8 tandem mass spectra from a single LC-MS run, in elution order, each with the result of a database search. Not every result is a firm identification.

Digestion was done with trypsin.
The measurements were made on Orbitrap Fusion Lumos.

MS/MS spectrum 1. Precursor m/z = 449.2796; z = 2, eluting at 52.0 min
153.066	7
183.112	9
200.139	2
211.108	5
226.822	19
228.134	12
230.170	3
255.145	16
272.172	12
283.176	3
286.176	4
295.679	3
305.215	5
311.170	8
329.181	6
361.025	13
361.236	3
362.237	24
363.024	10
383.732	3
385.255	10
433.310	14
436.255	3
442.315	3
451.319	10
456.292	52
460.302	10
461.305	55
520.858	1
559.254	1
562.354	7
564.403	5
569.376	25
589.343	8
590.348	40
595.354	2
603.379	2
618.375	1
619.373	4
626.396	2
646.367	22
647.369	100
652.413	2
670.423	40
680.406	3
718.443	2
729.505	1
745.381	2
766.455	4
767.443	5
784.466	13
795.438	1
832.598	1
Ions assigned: 272.17 (y2 +PR), 385.26 (y3 +L), 456.29 (y4 +A), 569.38 (y5 +L), 670.42 (y6 +T), 784.47 (y7 +N), 228.13 (b2 +LN), 329.18 (b3 +T), 255.15 (y2-17), 652.41 (y6-18), 766.46 (y7-18), 767.44 (y7-17), 383.73 (y7-18^2+), 211.11 (b2-17), 311.17 (b3-18), 200.14 (a2), 286.18 (int TLA)
Best match: LNTLALPR
How sure: near certain, 99%
Calculated monoisotopic mass: 896.5444 Da | Bond coverage: 6 of 7 | Taxon: Bdellovibrio bacteriovorus | Residues the ladder does not order: P7-R8

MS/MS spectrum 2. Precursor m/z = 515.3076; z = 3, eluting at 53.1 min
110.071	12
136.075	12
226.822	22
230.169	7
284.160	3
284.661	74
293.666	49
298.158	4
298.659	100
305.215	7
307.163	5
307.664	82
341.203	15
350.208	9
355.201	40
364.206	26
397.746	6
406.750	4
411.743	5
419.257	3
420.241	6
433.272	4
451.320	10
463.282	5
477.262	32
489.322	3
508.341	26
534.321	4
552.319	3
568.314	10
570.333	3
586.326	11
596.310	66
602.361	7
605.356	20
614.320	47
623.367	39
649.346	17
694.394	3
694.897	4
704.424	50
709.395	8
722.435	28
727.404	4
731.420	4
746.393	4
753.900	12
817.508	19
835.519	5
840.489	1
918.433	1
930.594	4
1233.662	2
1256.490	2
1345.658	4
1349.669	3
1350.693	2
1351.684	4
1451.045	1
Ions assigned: 451.32 (y1 +K[TMTpro]), 508.34 (y2 +G), 605.36 (y3 +N[Ammonia-loss]), 704.42 (y4 +V), 817.51 (y5 +I), 930.59 (y6 +L), 420.24 (b1 +[TMTpro]-D), 477.26 (b2 +G), 614.32 (b3 +H), 307.66 (b3^2+), 727.40 (b4 +L), 364.21 (b4^2+), 840.49 (b5 +I), 596.31 (b3-18), 298.66 (b3-18^2+), 709.40 (b4-18), 355.20 (b4-18^2+), 411.74 (b5-18^2+), 586.33 (a3), 110.07 (immonium H), 305.22 (cleaved tag)
Best match: [TMTpro]-DGHLIVN[Ammonia-loss]GK[TMTpro]
How sure: likely, 75%

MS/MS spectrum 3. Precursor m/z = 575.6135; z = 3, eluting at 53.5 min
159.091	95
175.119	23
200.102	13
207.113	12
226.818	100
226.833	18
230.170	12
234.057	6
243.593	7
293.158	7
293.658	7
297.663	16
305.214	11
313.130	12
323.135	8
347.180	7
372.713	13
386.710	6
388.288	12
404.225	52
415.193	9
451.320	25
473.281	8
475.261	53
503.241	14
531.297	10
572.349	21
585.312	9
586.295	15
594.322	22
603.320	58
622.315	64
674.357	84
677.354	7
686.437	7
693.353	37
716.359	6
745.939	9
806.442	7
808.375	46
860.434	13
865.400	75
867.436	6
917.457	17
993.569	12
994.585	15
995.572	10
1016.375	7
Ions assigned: 175.12 (y1 +R), 404.23 (y4 +GTA), 475.26 (y5 +A), 603.32 (y6 +Q), 674.36 (y7 +A), 860.43 (y8 +W), 917.46 (y9 +G), 622.32 (b3 +[TMTpro]-D[Dehydrated]GY), 693.35 (b4 +A), 808.38 (b5 +D), 865.40 (b6 +G), 585.31 (y6-18), 586.30 (y6-17), 293.16 (y6-18^2+), 594.32 (a3), 200.10 (int AQ), 159.09 (immonium W), 305.21 (cleaved tag)
Best match: [TMTpro]-D[Dehydrated]GYADGWAQAGTAR
How sure: very likely, 85%
Calculated monoisotopic mass: 1723.8239 Da | Bond coverage: 9 of 13 | Residues the ladder does not order: D1-Y3, G11-A13

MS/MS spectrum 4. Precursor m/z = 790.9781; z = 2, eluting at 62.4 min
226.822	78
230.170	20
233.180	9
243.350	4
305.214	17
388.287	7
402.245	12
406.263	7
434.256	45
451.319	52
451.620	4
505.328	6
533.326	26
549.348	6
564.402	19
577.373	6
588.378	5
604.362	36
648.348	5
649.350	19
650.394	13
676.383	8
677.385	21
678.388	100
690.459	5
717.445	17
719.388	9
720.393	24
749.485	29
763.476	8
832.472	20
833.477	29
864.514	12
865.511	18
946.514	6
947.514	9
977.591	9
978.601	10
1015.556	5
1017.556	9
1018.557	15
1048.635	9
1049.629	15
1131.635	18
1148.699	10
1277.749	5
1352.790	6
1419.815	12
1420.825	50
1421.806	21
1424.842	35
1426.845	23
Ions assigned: 451.32 (y1 +K[TMTpro]), 564.40 (y2 +L), 749.49 (y5 +GGA), 864.51 (y6 +N[Deamidated]), 977.59 (y7 +I), 1048.64 (y8 +A), 434.26 (b1 +[TMTpro]-E), 533.33 (b2 +V), 604.36 (b3 +A), 717.45 (b4 +I), 832.47 (b5 +N[Deamidated]), 946.51 (b7 +GG), 1017.56 (b8 +A), 406.26 (a1), 505.33 (a2), 305.21 (cleaved tag), 978.60 (y7 isotope)
Best match: [TMTpro]-EVAIN[Deamidated]GGALK[TMTpro]
How sure: near certain, 99%
Calculated monoisotopic mass: 1579.9431 Da | Bond coverage: 8 of 9 | Taxon: Bdellovibrio bacteriovorus | Residues the ladder does not order: none

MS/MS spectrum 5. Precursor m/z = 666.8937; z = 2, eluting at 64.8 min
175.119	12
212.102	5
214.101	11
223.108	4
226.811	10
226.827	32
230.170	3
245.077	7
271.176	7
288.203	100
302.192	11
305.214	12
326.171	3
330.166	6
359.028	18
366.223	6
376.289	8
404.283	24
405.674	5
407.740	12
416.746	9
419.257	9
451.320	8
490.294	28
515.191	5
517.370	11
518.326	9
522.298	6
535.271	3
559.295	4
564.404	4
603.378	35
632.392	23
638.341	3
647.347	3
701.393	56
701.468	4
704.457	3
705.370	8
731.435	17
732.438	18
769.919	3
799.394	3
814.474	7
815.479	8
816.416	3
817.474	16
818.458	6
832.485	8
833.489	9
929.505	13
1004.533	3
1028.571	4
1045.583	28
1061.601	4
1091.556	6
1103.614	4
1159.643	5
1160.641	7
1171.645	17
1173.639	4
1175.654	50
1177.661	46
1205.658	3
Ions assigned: 175.12 (y1 +R), 288.20 (y2 +L), 701.39 (y6), 816.42 (y7 +D), 929.51 (y8 +I), 404.28 (b1 +[TMTpro]-V), 517.37 (b2 +I), 632.39 (b3 +D), 817.47 (b5 +GQ), 1045.58 (b7 +IN[Deamidated]), 271.18 (y2-17), 799.39 (y7-17), 376.29 (a1), 305.21 (cleaved tag)
Best match: [TMTpro]-VIDGQIN[Deamidated]LR
How sure: very likely, 95%
Calculated monoisotopic mass: 1331.7734 Da | Bond coverage: 6 of 8 | Residues the ladder does not order: G4-Q5, I6-N7

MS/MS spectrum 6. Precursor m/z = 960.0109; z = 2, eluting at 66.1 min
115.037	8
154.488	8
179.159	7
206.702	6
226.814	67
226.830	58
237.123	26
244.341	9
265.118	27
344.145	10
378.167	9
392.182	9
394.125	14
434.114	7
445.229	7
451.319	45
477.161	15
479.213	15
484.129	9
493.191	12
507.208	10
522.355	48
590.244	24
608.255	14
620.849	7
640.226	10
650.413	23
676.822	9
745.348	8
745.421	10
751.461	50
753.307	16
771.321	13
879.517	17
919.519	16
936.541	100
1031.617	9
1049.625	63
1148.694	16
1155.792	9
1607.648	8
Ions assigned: 451.32 (y1 +K[TMTpro]), 522.36 (y2 +A), 650.41 (y3 +Q), 751.46 (y4 +T), 879.52 (y5 +Q), 936.54 (y6 +G), 1049.63 (y7 +I), 1148.69 (y8 +V), 265.12 (b2 +TY), 608.26 (b5 +LDD), 771.32 (b6 +Y), 919.52 (y6-17), 1031.62 (y7-18), 590.24 (b5-18), 753.31 (b6-18), 237.12 (a2), 344.15 (int LDD), 378.17 (int DYV), 392.18 (int YLD), 394.13 (int DDY), 493.19 (int DDYV), 507.21 (int YLDD)
Best match: TYLDDYVIGQTQAK[TMTpro]
How sure: near certain, 99%
Calculated monoisotopic mass: 1918.0008 Da | Bond coverage: 10 of 13 | Taxon: Bdellovibrio bacteriovorus | Residues the ladder does not order: T1-Y2, L3-D5

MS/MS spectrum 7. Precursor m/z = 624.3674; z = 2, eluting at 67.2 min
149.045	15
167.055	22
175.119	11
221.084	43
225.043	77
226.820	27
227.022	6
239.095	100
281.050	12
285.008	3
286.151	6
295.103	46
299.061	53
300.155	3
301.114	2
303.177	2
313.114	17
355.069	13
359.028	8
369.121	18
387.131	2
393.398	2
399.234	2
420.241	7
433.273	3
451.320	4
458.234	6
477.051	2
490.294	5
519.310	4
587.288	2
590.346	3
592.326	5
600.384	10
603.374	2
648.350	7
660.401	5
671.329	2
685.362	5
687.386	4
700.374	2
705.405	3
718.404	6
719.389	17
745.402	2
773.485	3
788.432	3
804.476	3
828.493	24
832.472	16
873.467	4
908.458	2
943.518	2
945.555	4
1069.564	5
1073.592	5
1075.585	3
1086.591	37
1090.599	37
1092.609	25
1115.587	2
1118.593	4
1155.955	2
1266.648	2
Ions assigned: 175.12 (y1 +R), 303.18 (y2 +Q), 600.38 (y5 +ALL), 828.49 (y7 +VQ[Deamidated]), 420.24 (b1 +[TMTpro]-D), 519.31 (b2 +V), 648.35 (b3 +Q[Deamidated]), 719.39 (b4 +A), 832.47 (b5 +L), 945.56 (b6 +L), 286.15 (y2-17), 399.23 (y3-17), 804.48 (a5)
Best match: [TMTpro]-DVQ[Deamidated]ALLQR
How sure: very likely, 90%
Calculated monoisotopic mass: 1246.7206 Da | Bond coverage: 7 of 7 | Taxon: Bdellovibrio bacteriovorus | Residues the ladder does not order: none

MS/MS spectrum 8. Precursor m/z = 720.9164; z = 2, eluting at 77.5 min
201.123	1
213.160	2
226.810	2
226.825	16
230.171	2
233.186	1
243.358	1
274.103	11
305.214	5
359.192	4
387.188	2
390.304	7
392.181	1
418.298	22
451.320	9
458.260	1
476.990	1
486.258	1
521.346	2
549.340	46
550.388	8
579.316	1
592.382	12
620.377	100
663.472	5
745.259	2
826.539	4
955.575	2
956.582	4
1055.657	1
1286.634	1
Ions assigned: 451.32 (y1 +K[TMTpro]), 550.39 (y2 +V), 663.47 (y3 +L), 826.54 (y4 +Y), 955.58 (y5 +E), 274.10 (b3 +TGD), 387.19 (b4 +I), 486.26 (b5 +V), 359.19 (a4), 458.26 (a5), 305.21 (cleaved tag)
Best match: TGDIVEYLVK[TMTpro]
How sure: near certain, 99%
Calculated monoisotopic mass: 1439.8196 Da | Bond coverage: 7 of 9 | Residues the ladder does not order: T1-D3